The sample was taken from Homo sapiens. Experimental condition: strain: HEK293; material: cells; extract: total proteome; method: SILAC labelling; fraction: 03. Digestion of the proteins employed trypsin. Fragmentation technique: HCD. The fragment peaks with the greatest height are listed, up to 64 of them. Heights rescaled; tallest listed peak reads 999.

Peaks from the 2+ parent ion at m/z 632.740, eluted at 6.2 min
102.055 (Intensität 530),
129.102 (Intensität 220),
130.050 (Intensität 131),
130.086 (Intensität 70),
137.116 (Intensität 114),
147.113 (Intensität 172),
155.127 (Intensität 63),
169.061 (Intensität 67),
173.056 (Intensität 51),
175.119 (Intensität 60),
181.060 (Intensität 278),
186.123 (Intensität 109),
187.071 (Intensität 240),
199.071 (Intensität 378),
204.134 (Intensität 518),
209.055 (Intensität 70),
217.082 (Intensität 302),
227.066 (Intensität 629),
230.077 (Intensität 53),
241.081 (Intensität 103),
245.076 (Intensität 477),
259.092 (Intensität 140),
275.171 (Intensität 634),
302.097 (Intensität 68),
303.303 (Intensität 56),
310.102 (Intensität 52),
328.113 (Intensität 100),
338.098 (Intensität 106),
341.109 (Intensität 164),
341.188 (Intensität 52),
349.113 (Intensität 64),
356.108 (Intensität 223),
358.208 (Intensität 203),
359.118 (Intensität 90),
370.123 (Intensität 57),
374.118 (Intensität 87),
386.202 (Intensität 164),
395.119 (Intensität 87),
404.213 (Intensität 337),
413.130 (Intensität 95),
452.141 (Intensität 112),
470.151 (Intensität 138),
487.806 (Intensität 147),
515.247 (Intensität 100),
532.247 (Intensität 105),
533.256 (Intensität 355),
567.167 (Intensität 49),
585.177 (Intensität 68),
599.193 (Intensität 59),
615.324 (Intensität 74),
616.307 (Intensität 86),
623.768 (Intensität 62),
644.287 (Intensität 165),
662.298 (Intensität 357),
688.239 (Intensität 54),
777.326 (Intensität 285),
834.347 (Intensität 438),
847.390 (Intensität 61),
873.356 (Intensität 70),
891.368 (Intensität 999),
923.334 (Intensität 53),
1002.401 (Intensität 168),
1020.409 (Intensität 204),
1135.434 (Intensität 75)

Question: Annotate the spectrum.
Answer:
- y1 +K, 147.113
- y2 +G, 204.134
- y3 +A, 275.171
- y4 +E, 404.213
- y5 +E, 533.256
- y6 +E, 662.298
- y7 +N[+0.9840], 777.326
- y8 +G, 834.347
- y9 +G, 891.368
- y10 +E, 1020.409
- y11 +D, 1135.434
- b2 +ED, 245.076
- b3 +E, 374.118
- y1-H2O, 129.102
- y1-NH3, 130.086
- y2-H2O, 186.123
- y4-H2O, 386.202
- y5-H2O, 515.247
- y6-H2O, 644.287
- y9-H2O, 873.356
- y10-H2O, 1002.401
- b2-H2O, 227.066
- b3-H2O, 356.108
- b4-H2O, 413.130
- b5-H2O, 470.151
- b6-H2O, 585.177
- a1, 102.055
- a2, 217.082
- EG-H2O internal, 169.061
- GN[+0.9840] internal, 173.056
- EG internal, 187.071
- GGN[+0.9840] internal, 230.077
- EE-H2O internal, 241.081
- EE internal, 259.092
- DEG internal, 302.097
- DEGG internal, 359.118

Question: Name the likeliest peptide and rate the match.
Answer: EDEGGN[+0.9840]EEEAGK
Confidence: 90%

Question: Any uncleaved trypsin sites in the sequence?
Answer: No site was missed.

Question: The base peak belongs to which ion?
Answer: The ion y9 accounts for m/z 891.368: the last 9 residues (GGNEEEAGK), charge 1+.

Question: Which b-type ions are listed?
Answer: b2 and b3.